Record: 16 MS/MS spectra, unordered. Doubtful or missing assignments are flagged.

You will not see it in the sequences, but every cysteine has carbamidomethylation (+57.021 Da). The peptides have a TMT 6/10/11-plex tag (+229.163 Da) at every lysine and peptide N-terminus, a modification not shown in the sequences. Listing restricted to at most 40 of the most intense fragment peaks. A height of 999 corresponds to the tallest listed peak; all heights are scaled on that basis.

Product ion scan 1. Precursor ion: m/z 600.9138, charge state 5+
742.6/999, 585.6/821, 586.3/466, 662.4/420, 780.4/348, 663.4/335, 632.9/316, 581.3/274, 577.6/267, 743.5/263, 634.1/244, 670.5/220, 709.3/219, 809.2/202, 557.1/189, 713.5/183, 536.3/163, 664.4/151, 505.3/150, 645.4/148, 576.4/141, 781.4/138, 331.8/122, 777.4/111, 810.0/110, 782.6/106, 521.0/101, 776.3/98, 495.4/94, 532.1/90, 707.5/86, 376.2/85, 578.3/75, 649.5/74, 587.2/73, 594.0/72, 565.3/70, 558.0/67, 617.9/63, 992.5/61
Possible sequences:
#1 GAFASLSELHCDKLHVDPENFR: 99%
What each peak is: y5(2+) 331.8 | b3 505.3 | y4 565.3 | b4 576.4 | y13(3+) 632.9 | b5-H2O or y5-NH3 645.4 | y5 662.4 | y14(3+) 670.5 | b15(3+) 709.3 | y15(3+) 713.5 | y6 777.4 | y17(3+) or b17(3+) 780.4 | y18(3+) 809.2 | b8 992.5

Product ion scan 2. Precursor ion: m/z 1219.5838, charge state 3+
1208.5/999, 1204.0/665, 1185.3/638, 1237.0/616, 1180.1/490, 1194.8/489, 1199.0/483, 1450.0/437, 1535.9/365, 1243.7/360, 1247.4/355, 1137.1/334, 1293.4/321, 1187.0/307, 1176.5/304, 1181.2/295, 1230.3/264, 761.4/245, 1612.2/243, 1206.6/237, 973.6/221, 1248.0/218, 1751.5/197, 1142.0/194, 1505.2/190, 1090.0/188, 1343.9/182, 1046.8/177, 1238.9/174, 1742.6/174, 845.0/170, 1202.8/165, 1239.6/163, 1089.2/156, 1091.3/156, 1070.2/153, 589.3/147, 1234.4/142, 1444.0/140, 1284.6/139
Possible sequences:
#1 DEDGDLVAFSSDEELTMAMSYVKDDIFR: 60%
What each peak is: b3 589.3 | b5 761.4 | b7 973.6 | y16(2+) 1089.2 | b20(2+) 1187.0 | y8 1284.6 | b25(2+) 1612.2

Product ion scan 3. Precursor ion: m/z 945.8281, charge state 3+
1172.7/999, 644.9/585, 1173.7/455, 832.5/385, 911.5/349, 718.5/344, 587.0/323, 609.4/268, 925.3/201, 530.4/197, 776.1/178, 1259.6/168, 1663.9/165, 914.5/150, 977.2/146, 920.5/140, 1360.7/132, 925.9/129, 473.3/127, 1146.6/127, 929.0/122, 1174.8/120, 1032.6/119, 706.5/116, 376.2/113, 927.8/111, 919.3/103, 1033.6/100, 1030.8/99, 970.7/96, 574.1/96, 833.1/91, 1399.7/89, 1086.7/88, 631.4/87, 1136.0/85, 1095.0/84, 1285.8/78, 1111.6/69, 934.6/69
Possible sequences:
#1 TPDFDDLLAAFDIPDPTSLDAK: 90%
What each peak is: y1 376.2 | y9(2+) 587.0 | b9(2+) 609.4 | b10(2+) 644.9 | b11(2+) 718.5 | b12(2+) 776.1 | b13(2+) 832.5 | b6 920.5 | b8 1146.6 | y9 1172.7 | y9 isotope 1173.7 | y10 1285.8 | b13 1663.9

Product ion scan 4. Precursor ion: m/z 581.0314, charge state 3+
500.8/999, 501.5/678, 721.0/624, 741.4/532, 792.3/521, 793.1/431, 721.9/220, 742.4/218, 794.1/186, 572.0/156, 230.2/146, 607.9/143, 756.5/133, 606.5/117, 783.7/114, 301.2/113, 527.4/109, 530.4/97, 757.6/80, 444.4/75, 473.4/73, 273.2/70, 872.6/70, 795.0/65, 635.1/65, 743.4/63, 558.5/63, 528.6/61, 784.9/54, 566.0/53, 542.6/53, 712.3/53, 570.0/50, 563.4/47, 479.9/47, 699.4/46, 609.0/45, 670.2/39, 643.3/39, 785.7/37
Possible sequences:
#1 APEVDIKGPK: 99%
What each peak is: a1 273.2 | b1 301.2 | y4(2+) 444.4 | y2 473.4 | y5(2+) 500.8 | b3 527.4 | y3 530.4 | y6(2+) 558.5 | b7(2+) 606.5 | y7(2+) 607.9 | b8(2+) 635.1 | y9(2+) 721.0 | b5 741.4 | b5 isotope 742.4

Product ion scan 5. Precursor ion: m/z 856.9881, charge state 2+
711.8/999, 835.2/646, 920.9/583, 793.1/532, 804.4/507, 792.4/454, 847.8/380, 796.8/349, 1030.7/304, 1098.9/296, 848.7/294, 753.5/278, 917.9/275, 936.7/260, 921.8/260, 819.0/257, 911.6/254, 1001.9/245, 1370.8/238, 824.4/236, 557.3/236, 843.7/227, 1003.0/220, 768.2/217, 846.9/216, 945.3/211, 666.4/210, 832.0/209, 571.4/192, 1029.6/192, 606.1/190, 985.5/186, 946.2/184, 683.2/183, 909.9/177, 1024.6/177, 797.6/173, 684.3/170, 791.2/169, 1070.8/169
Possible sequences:
#1 INNINILVCTPGR: 90%
What each peak is: b3 571.4 | b4-H2O 666.4 | precursor-H2O(2+) 847.8 | b6 911.6 | b7 1024.6 | y9 1029.6 | y12 1370.8

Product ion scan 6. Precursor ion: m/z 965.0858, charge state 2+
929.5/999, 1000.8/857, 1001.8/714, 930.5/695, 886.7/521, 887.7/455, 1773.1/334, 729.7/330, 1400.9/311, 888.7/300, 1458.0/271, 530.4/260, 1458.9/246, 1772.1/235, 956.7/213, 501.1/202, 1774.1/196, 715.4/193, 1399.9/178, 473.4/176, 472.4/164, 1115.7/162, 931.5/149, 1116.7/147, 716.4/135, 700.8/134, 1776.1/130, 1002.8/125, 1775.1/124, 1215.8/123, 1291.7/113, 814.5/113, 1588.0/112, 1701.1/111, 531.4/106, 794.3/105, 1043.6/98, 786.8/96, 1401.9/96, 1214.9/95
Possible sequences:
#1 LEGGEVDLKGPK: 99%
What each peak is: b2 472.4 | y2 473.4 | y3 530.4 | y3 isotope 531.4 | b9(2+) or y9(2+) 700.8 | b5 715.4 | y10(2+) 729.7 | y11(2+) 794.3 | b6 814.5 | y4 887.7 | y4 isotope 888.7 | b7 929.5 | b7 isotope 930.5 | y5 1000.8 | y6 1115.7 | y7 1214.9 | b9 1399.9 | y9 1400.9 | y9 isotope 1401.9 | y10 1458.0 | y10 isotope 1458.9

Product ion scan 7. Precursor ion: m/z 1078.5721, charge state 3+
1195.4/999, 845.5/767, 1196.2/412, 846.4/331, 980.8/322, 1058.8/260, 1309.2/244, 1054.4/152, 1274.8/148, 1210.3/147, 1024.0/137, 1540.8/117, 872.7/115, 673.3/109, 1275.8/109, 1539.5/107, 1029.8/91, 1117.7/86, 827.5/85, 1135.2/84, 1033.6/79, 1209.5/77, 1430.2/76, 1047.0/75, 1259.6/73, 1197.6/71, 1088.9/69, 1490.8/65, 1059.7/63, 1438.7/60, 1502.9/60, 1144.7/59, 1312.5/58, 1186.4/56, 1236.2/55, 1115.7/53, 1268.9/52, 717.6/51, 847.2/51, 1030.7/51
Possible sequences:
#1 ESGVAGDPWKEETDTDLEVVLEK: 90%
What each peak is: b5 673.3 | y4 717.6 | b7-H2O 827.5 | b7 845.5 | b7 isotope 846.4 | b12(2+) 872.7 | b14(2+) 980.8 | y7 1058.8 | y7 isotope 1059.7 | b16(2+) 1088.9 | y16-H2O(2+) 1186.4 | y16(2+) 1195.4 | b18(2+) 1209.5 | y9 1274.8 | y9 isotope 1275.8 | y22(2+) 1438.7 | y11 1490.8

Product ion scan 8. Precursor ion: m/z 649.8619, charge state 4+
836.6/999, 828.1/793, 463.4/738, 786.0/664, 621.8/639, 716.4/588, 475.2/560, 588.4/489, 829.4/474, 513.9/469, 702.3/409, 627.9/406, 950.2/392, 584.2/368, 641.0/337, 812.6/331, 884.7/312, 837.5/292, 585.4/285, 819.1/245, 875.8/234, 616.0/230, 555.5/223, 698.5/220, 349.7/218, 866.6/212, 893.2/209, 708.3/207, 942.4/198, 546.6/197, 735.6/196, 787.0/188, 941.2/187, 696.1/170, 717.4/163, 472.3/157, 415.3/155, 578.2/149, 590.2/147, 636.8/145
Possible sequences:
#1 NQILNLTTDNANILLQIDNAR: 99%
What each peak is: y7(2+) 415.3 | b2 472.3 | y4 475.2 | y5 588.4 | b4 698.5 | y6 716.4 | y6 isotope 717.4 | y13(2+) 735.6 | y14(2+) 786.0 | b5 812.6 | b13-H2O(2+) 819.1 | b13(2+) 828.1 | y7 829.4 | y15(2+) 836.6 | b14-H2O(2+) 875.8 | b14(2+) 884.7 | y16(2+) 893.2 | b15(2+) or y17-H2O(2+) 941.2 | y17(2+) 950.2

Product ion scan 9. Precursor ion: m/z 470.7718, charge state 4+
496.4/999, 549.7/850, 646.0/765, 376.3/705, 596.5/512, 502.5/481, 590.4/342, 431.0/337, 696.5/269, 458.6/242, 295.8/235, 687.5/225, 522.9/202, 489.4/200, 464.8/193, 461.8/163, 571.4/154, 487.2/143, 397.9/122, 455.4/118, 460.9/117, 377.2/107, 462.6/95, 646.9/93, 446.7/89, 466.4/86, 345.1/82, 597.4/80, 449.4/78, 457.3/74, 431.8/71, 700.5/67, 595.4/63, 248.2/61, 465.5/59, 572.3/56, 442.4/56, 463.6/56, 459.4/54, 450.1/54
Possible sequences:
#1 RTNAENEFVTIK: 99%
What each peak is: y3(2+) 295.8 | y1 376.3 | y1 isotope 377.2 | b6-H2O(2+) 449.4 | b6(2+) 458.6 | precursor-H2O(4+) 466.4 | b2 487.2 | y2 489.4 | b7(2+) 522.9 | y3 590.4 | b8(2+) 596.5 | b9(2+) 646.0 | b10-H2O(2+) 687.5 | b10(2+) 696.5

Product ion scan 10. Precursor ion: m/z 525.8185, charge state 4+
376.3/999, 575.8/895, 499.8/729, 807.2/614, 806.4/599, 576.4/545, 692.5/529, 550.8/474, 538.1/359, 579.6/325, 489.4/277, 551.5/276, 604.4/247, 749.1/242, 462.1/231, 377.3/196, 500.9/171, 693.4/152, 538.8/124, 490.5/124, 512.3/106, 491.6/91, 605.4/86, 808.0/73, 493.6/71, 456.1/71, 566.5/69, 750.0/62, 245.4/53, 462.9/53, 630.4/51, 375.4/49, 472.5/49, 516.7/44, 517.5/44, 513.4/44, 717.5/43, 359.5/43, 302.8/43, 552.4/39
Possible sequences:
#1 VEGDLKGPEIDIK: 99%
What each peak is: y2(2+) 245.4 | y3(2+) 302.8 | y1 376.3 | y1 isotope 377.3 | y2 489.4 | y2 isotope 490.5 | b6(2+) 550.8 | b7(2+) 579.6 | y3 604.4 | y3 isotope 605.4 | b4 630.4 | b9(2+) 692.5 | y4 717.5 | b10(2+) 749.1 | b11(2+) 806.4

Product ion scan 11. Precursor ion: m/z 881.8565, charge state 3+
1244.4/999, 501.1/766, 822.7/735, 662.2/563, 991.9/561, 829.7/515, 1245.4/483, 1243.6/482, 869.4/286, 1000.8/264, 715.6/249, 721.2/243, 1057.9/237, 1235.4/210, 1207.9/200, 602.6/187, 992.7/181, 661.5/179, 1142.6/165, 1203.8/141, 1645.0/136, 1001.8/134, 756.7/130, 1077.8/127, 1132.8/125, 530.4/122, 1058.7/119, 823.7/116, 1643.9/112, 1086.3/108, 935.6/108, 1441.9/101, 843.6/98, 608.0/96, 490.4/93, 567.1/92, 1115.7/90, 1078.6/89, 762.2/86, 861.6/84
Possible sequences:
#1 MEGDLKAPEVDIKGPK: 99%
What each peak is: b2 490.4 | y5(2+) 501.1 | y3 530.4 | b6(2+) 567.1 | b7(2+) 602.6 | y7(2+) 608.0 | b4 662.2 | b9(2+) 715.6 | y9(2+) 721.2 | y15(3+) 762.2 | b11(2+) 822.7 | y12(2+) 991.9 | y5 1000.8 | y5 isotope 1001.8 | b13(2+) 1057.9 | b14(2+) 1086.3 | y6 1115.7 | b6 1132.8 | y15(2+) 1142.6 | b7 1203.8 | b11 1643.9 | b11 isotope 1645.0

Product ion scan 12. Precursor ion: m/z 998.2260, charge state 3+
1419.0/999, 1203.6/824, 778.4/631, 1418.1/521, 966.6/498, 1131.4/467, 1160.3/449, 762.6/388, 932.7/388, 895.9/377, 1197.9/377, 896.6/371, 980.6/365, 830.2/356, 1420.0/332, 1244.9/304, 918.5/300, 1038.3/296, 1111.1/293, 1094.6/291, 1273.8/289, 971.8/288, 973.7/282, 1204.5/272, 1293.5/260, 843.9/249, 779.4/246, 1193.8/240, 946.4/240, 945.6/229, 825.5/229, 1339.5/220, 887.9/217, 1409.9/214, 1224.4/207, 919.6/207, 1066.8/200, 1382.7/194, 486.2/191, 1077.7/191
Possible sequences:
#1 GKEGSALTEGAKEEGGEEVAK: 90%
What each peak is: y13(2+) 895.9 | y7 918.5 | y7 isotope 919.6 | y14(2+) 946.4 | b13(2+) 973.7 | b14(2+) 1038.3 | b15(2+) 1066.8 | y18(2+) 1111.1 | b18(2+) 1224.4 | b19(2+) 1273.8

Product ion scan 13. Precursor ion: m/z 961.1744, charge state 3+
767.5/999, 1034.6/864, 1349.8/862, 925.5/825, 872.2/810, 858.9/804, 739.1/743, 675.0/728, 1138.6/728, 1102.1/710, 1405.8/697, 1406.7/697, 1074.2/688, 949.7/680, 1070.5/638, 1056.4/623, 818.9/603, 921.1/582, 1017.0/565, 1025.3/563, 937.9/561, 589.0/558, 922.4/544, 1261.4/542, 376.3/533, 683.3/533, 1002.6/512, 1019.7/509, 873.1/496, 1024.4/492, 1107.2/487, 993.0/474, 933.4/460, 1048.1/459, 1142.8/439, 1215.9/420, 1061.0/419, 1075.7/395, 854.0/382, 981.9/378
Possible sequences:
#1 KQNAYIATQGPLPETMGDFWR: 90%
What each peak is: b6(2+) 589.0 | y11(2+) or b8(2+) 675.0 | b9(2+) 739.1 | y13(2+) or b10(2+) 767.5 | b13(2+) 921.1 | b16(2+) 1102.1 | y9 1138.6 | b19(2+) 1261.4 | y12 1405.8 | y12 isotope 1406.7

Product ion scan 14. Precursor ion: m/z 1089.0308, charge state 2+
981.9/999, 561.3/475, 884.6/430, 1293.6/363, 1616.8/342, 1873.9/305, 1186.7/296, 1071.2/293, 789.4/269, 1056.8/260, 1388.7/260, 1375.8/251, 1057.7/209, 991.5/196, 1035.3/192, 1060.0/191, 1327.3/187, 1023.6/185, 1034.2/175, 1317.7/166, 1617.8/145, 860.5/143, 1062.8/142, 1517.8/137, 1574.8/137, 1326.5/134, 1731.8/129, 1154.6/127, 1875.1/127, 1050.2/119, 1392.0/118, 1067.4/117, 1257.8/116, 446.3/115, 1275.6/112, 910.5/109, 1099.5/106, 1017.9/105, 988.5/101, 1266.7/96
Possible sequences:
#1 TDDVEAMSSQPALALDER: 99%
What each peak is: b2 446.3 | b3 561.3 | b5 789.4 | b6 860.5 | y8 884.6 | b7 991.5 | y10 1099.5 | y11 1186.7 | b10-H2O 1275.6 | b10 1293.6 | y12 1317.7 | y13 1388.7 | y14 1517.8 | b13 1574.8 | y15 1616.8 | y15 isotope 1617.8 | y16 1731.8 | b16 1873.9 | b16 isotope 1875.1

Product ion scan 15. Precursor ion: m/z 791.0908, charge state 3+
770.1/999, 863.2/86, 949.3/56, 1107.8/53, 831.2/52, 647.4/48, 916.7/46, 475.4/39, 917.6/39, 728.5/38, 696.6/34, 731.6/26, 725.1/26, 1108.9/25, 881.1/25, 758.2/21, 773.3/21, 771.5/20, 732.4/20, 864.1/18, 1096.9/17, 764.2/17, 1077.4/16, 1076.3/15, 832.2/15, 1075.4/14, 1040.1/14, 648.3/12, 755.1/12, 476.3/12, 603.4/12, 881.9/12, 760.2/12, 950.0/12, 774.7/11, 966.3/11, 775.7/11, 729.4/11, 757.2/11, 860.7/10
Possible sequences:
#1 FSM(ox)PGFKGEGPDGDVK: 90%
What each peak is: y2 475.4 | y2 isotope 476.3 | y4 647.4 | y4 isotope 648.3 | b9(2+) 728.5 | b12(2+) 863.2 | y13(2+) 881.1 | y7 916.7 | b14(2+) 949.3

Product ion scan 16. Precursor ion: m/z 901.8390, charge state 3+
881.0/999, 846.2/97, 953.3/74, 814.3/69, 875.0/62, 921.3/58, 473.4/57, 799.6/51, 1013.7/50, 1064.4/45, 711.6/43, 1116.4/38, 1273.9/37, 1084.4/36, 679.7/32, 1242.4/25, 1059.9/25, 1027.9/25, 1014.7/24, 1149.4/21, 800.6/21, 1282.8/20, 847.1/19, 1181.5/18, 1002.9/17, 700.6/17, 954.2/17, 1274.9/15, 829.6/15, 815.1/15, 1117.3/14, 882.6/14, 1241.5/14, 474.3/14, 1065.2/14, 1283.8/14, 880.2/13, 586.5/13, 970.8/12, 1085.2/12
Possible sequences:
#1 ISM(ox)PGFKGEGPDVDVNLPK: 90%
What each peak is: y2 473.4 | y2 isotope 474.3 | b9(2+) 711.6 | y5 799.6 | y5 isotope 800.6 | b12(2+) 846.2 | b14(2+) 953.3 | y7 1013.7 | y7 isotope 1014.7 | b16(2+) 1059.9 | y16(2+) 1064.4 | b17(2+) 1116.4 | y10 1282.8 | y10 isotope 1283.8

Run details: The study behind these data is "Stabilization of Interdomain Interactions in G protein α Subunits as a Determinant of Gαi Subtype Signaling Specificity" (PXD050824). The sample material stems from Homo sapiens. The peptides result from digestion with trypsin. Acquired on Orbitrap Fusion with CID. Fragment m/z values are accurate only to about 0.5.